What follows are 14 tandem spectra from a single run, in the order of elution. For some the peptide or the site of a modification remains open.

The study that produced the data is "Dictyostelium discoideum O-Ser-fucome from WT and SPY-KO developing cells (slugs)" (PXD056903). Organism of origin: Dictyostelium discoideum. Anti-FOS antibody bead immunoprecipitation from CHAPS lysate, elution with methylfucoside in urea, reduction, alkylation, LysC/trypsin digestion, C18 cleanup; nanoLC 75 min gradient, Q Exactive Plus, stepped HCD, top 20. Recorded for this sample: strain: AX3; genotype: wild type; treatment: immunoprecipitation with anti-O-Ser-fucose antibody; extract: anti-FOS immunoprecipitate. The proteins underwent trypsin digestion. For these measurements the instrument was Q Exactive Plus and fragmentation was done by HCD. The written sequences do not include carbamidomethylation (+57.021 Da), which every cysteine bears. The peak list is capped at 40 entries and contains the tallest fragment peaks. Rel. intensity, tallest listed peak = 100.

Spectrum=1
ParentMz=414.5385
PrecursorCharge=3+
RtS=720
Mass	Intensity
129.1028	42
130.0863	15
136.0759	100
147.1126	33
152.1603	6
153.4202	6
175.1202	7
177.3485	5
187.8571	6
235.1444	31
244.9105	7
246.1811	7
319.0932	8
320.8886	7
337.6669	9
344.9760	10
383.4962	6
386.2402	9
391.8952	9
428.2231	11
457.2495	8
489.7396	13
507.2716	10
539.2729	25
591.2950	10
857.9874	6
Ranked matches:
- YVRGDM(+15.99)QEVK as its M+1 isotope (99%)
Calculated monoisotopic mass: 1239.5918 Da; Backbone bonds with an ion: 5 of 9
Ions assigned: 129.1028 = y1-H2O | 130.0863 = y1-NH3 | 136.0759 = Imm-Y | 147.1126 = y1 | 235.1444 = a2 | 246.1811 = y2 | 428.2231 = internal VRGD | 489.7396 = y8++ | 507.2716 = y9-CH4SO++ | 539.2729 = y9++ | 591.2950 = b5

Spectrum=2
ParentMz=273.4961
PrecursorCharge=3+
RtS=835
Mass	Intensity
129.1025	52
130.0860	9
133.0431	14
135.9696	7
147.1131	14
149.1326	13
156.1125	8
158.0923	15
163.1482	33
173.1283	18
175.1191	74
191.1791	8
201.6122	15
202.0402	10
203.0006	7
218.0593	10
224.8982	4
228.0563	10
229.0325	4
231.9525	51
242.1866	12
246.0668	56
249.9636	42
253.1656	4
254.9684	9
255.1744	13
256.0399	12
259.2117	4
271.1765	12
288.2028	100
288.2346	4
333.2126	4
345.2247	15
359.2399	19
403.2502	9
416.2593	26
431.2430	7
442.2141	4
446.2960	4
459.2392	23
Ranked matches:
- KLCGALR as its M+1 isotope (99%)
Calculated monoisotopic mass: 816.4640 Da; Backbone bonds with an ion: 5 of 6
Ions assigned: 133.0431 = Imm-C(cam) | 158.0923 = y1-NH3 | 175.1191 = y1 | 201.6122 = b3++ | 242.1866 = b2 | 271.1765 = y2-NH3 | 288.2028 = y2 | 359.2399 = y3 | 416.2593 = y4 | 431.2430 = a4 | 442.2141 = b4-NH3 | 459.2392 = b4

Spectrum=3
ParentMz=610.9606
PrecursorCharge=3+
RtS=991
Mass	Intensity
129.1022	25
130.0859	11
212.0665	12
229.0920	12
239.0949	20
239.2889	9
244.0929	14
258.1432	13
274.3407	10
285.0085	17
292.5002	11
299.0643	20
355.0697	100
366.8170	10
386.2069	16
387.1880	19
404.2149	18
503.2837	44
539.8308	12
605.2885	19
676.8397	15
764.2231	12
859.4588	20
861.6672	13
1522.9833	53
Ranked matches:
- NNKQENQDENLVQEK as its M+1 isotope (90%)
Calculated monoisotopic mass: 1828.8551 Da; Backbone bonds with an ion: 4 of 14
Ions assigned: 129.1022 = y1-H2O | 130.0859 = y1-NH3 | 212.0665 = b2-NH3 | 229.0920 = b2 | 258.1432 = y2-H2O | 386.2069 = y3-H2O | 387.1880 = y3-NH3 | 404.2149 = y3 | 503.2837 = y4 | 859.4588 = y7

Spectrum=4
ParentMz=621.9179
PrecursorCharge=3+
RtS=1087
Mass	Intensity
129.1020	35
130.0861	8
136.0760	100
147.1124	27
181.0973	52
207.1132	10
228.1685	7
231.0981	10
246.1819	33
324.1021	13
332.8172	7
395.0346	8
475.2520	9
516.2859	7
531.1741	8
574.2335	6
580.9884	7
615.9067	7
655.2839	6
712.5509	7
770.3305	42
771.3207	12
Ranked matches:
- YCTEMKDNCGEGGDVK as its M+1 isotope (90%)
Calculated monoisotopic mass: 1861.7281 Da; Backbone bonds with an ion: 5 of 15
Ions assigned: 129.1020 = y1-H2O | 130.0861 = y1-NH3 | 136.0760 = Imm-Y | 147.1124 = y1 | 231.0981 = internal TE | 246.1819 = y2 | 324.1021 = b2 | 475.2520 = y5 | 615.9067 = p-NH3+++ | 655.2839 = y12++ | 770.3305 = y14++

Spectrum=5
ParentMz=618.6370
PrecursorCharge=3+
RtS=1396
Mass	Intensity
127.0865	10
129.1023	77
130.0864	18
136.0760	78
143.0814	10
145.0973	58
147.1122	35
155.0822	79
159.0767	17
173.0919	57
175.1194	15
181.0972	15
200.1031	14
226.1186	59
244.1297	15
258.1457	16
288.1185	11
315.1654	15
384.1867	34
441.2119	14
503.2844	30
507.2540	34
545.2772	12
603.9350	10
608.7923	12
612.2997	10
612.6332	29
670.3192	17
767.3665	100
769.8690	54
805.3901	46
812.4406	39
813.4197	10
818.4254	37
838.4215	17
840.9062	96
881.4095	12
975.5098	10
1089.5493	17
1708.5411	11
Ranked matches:
- ATAAGEKEQESTNFLEK as its M+1 isotope (90%)
Calculated monoisotopic mass: 1851.8850 Da; Backbone bonds with an ion: 5 of 16
Ions assigned: 129.1023 = y1-H2O | 130.0864 = y1-NH3 | 143.0814 = internal AA | 145.0973 = a2 | 147.1122 = y1 | 155.0822 = b2-H2O | 173.0919 = b2 | 200.1031 = internal AAG | 226.1186 = b3-H2O | 244.1297 = b3 | 258.1457 = y2-H2O | 315.1654 = b4 | 612.2997 = p-H2O+++ | 612.6332 = p-NH3+++ | 769.8690 = y13++ | 805.3901 = y14++ | 838.4215 = y7 | 840.9062 = y15++

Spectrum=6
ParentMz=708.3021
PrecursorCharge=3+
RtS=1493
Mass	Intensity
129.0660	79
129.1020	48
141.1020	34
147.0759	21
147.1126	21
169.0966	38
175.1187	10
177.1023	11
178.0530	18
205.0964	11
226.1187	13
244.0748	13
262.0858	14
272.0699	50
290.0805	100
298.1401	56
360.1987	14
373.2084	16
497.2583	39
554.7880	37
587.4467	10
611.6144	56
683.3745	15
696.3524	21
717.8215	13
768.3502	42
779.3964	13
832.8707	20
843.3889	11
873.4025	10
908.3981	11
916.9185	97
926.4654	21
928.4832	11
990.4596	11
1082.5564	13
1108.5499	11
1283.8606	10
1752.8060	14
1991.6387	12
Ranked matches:
- ECPAETCGAGVFM(+15.99)AQHANR as its M+1 isotope (99%)
Calculated monoisotopic mass: 2120.8826 Da; Backbone bonds with an ion: 10 of 18
Ions assigned: 129.0660 = internal GA | 141.1020 = internal PA-CO | 169.0966 = internal PA | 175.1187 = y1 | 262.0858 = a2 | 272.0699 = b2-H2O | 290.0805 = b2 | 298.1401 = internal PAE | 360.1987 = y3 | 497.2583 = y4 | 611.6144 = y17+++ | 696.3524 = y6 | 717.8215 = y13++ | 768.3502 = y14++ | 832.8707 = y15++ | 843.3889 = y7 | 908.3981 = y17-NH3++ | 916.9185 = y17++ | 926.4654 = y8-CH4SO | 990.4596 = y8

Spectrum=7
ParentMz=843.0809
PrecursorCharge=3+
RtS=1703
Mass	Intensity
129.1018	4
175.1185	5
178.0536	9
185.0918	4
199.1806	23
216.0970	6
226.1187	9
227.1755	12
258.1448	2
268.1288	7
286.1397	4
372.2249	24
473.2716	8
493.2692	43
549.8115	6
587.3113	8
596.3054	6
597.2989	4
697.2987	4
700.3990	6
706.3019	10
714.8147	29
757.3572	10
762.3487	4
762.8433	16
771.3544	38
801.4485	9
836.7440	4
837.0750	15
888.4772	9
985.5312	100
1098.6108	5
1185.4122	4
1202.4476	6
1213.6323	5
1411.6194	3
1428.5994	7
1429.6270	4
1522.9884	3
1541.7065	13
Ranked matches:
- ILSQMHSSSNNNDLPSTLNTPQK as its M+1 isotope (90%)
Calculated monoisotopic mass: 2525.2180 Da; Backbone bonds with an ion: 10 of 22
Ions assigned: 129.1018 = y1-H2O | 185.0918 = internal PS | 199.1806 = a2 | 216.0970 = internal SQ | 226.1187 = internal PQ | 227.1755 = b2 | 258.1448 = y2-NH3 | 268.1288 = internal PST-H2O | 286.1397 = internal PST | 372.2249 = y3 | 473.2716 = y4 | 493.2692 = y9++ | 549.8115 = y10++ | 587.3113 = y5 | 700.3990 = y6 | 706.3019 = b13-NH3++ | 714.8147 = b13++ | 762.3487 = b14-H2O++ | 762.8433 = b14-NH3++ | 771.3544 = b14++ | 801.4485 = y7 | 836.7440 = p-H2O+++ | 837.0750 = p-NH3+++ | 888.4772 = y8 | 985.5312 = y9 | 1098.6108 = y10 | 1213.6323 = y11 | 1541.7065 = b14

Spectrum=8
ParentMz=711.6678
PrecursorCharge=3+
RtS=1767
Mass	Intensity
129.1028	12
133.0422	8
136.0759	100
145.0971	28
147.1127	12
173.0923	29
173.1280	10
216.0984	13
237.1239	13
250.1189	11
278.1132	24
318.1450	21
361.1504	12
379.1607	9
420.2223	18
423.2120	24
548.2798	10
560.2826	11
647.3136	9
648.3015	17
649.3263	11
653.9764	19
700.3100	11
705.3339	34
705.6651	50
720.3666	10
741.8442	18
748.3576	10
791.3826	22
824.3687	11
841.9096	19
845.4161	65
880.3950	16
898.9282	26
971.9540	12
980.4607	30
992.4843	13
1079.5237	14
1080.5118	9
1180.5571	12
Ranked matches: not identified

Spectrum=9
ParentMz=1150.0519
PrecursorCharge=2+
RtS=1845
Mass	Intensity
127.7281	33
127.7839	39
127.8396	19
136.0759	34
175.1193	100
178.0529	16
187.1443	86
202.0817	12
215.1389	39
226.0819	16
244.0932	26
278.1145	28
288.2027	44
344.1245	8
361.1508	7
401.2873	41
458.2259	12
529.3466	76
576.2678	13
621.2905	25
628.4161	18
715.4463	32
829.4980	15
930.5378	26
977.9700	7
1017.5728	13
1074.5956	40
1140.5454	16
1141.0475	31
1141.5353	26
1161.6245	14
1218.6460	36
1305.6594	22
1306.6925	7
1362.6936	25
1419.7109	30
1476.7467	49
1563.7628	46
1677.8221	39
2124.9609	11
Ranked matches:
- TIENYNSGGGSGSGSTNSVQLIR as its M+1 isotope (99%)
Calculated monoisotopic mass: 2297.0884 Da; Backbone bonds with an ion: 21 of 22
Ions assigned: 136.0759 = Imm-Y | 175.1193 = y1 | 187.1443 = a2 | 202.0817 = internal NS | 215.1389 = b2 | 226.0819 = internal EN-H2O | 244.0932 = internal EN | 278.1145 = internal NY | 288.2027 = y2 | 401.2873 = y3 | 458.2259 = b4 | 529.3466 = y4 | 621.2905 = b5 | 628.4161 = y5 | 715.4463 = y6 | 829.4980 = y7 | 930.5378 = y8 | 977.9700 = y20++ | 1017.5728 = y9 | 1074.5956 = y10 | 1140.5454 = p-H2O++ | 1141.0475 = p-NH3++ | 1161.6245 = y11 | 1218.6460 = y12 | 1305.6594 = y13 | 1362.6936 = y14 | 1419.7109 = y15 | 1476.7467 = y16 | 1563.7628 = y17 | 1677.8221 = y18

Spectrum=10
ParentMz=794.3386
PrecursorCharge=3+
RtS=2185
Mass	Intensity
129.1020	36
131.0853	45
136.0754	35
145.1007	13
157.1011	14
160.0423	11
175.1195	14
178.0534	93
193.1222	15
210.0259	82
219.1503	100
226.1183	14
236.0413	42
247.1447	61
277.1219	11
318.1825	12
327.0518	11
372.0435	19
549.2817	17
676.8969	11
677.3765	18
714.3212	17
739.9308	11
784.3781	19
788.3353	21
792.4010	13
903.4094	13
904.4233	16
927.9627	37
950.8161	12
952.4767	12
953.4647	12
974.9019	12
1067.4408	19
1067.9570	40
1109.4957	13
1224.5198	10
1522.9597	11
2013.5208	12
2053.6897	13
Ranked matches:
- VFANSM(+15.99)FEDVDSDDDKCITR as its M+1 isotope (90%)
Calculated monoisotopic mass: 2378.9995 Da; Backbone bonds with an ion: 9 of 19
Ions assigned: 175.1195 = y1 | 219.1503 = a2 | 247.1447 = b2 | 318.1825 = b3 | 549.2817 = y4 | 677.3765 = y5 | 788.3353 = p-NH3+++ | 792.4010 = y6 | 974.9019 = y16++ | 1067.4408 = y18++ | 1109.4957 = y9 | 1224.5198 = y10

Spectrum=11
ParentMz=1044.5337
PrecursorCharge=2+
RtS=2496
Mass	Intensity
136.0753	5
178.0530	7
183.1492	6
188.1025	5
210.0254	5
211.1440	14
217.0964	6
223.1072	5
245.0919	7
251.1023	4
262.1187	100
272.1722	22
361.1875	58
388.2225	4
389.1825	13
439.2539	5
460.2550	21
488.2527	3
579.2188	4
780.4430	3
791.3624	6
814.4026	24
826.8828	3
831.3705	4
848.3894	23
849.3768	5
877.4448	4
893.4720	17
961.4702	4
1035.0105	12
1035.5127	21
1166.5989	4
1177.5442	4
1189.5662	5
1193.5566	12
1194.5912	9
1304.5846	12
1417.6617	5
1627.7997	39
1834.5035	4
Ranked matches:
- FNVVPIIDNNIGGGGSGNSQK as its M+1 isotope (90%)
Calculated monoisotopic mass: 2086.0443 Da; Backbone bonds with an ion: 9 of 20
Ions assigned: 183.1492 = internal PI-CO | 211.1440 = internal PI | 245.0919 = b2-NH3 | 262.1187 = b2 | 361.1875 = b3 | 439.2539 = internal PIID | 460.2550 = b4 | 791.3624 = y9 | 814.4026 = y17++ | 831.3705 = y10-NH3 | 848.3894 = y10 | 961.4702 = y11 | 1035.0105 = p-H2O++ | 1035.5127 = p-NH3++ | 1189.5662 = y13 | 1304.5846 = y14 | 1417.6617 = y15 | 1627.7997 = y17

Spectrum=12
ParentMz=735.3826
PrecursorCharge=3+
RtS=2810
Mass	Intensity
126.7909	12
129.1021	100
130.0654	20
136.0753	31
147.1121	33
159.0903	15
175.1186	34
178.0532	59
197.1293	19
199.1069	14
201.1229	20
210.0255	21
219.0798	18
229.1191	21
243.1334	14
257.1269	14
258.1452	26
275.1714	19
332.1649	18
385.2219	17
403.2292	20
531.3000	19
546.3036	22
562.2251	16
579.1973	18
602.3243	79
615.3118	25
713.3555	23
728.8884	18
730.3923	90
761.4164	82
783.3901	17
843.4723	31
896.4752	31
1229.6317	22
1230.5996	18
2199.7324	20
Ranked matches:
- IDELDKSISDLMLQAQQQK as its M+1 isotope (90%)
Calculated monoisotopic mass: 2202.1202 Da; Backbone bonds with an ion: 8 of 18
Ions assigned: 129.1021 = y1-H2O | 147.1121 = y1 | 201.1229 = a2 | 229.1191 = b2 | 243.1334 = internal EL | 257.1269 = internal QQ | 258.1452 = y2-NH3 | 275.1714 = y2 | 385.2219 = y3-H2O | 403.2292 = y3 | 602.3243 = y5 | 615.3118 = b11++ | 713.3555 = y6-NH3 | 730.3923 = y6 | 783.3901 = b7-H2O | 843.4723 = y7 | 896.4752 = b8-H2O | 1229.6317 = b11

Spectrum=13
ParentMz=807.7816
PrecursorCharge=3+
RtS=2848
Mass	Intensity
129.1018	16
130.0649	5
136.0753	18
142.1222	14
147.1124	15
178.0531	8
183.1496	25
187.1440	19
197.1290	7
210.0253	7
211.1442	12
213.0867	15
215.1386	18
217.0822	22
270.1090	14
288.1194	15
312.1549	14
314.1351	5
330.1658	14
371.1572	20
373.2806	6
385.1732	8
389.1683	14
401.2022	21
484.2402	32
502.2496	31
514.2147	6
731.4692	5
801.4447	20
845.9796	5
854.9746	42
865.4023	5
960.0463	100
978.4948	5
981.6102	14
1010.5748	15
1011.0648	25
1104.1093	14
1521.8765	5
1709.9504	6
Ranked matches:
- ITDATPLPDTAETIHISSLALLK as its M+1 isotope (90%)
Calculated monoisotopic mass: 2419.3210 Da; Backbone bonds with an ion: 9 of 22
Ions assigned: 129.1018 = y1-H2O | 147.1124 = y1 | 183.1496 = internal PL-CO | 187.1440 = y3++ | 197.1290 = b2-H2O | 211.1442 = internal PL | 213.0867 = internal PD | 215.1386 = b2 | 217.0822 = internal TD | 270.1090 = internal TDA-H2O | 288.1194 = internal TDA | 312.1549 = b3-H2O | 314.1351 = internal PDT | 330.1658 = b3 | 373.2806 = y3 | 385.1732 = internal DATP | 389.1683 = internal TDAT | 401.2022 = b4 | 484.2402 = b5-H2O | 502.2496 = b5 | 514.2147 = internal PDTAE | 731.4692 = y7 | 801.4447 = p-H2O+++ | 845.9796 = y16-H2O++ | 854.9746 = y16++ | 960.0463 = y18++ | 981.6102 = y9 | 1010.5748 = y19++

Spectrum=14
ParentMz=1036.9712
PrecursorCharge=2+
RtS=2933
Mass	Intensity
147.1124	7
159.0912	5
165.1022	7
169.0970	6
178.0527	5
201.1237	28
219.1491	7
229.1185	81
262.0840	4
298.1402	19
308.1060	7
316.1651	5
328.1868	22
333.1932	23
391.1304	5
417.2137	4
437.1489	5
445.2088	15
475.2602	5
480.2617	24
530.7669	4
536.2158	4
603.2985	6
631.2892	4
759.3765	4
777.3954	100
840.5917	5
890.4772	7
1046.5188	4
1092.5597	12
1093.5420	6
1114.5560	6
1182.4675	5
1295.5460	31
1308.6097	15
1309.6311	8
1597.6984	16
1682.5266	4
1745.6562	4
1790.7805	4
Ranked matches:
- VEVFCETDSDIPAEFWK as its M+1 isotope (99%)
Calculated monoisotopic mass: 2070.9245 Da; Backbone bonds with an ion: 9 of 16
Ions assigned: 147.1124 = y1 | 159.0912 = Imm-W | 169.0970 = internal PA | 201.1237 = a2 | 229.1185 = b2 | 298.1402 = internal PAE | 308.1060 = internal FC | 316.1651 = y2-NH3 | 328.1868 = b3 | 333.1932 = y2 | 391.1304 = internal CET | 437.1489 = internal FCE | 445.2088 = internal PAEF | 475.2602 = b4 | 480.2617 = y3 | 536.2158 = internal EVFC | 631.2892 = internal PAEFW | 759.3765 = y6-H2O | 777.3954 = y6 | 890.4772 = y7 | 1182.4675 = b10 | 1295.5460 = b11 | 1308.6097 = y11 | 1597.6984 = y13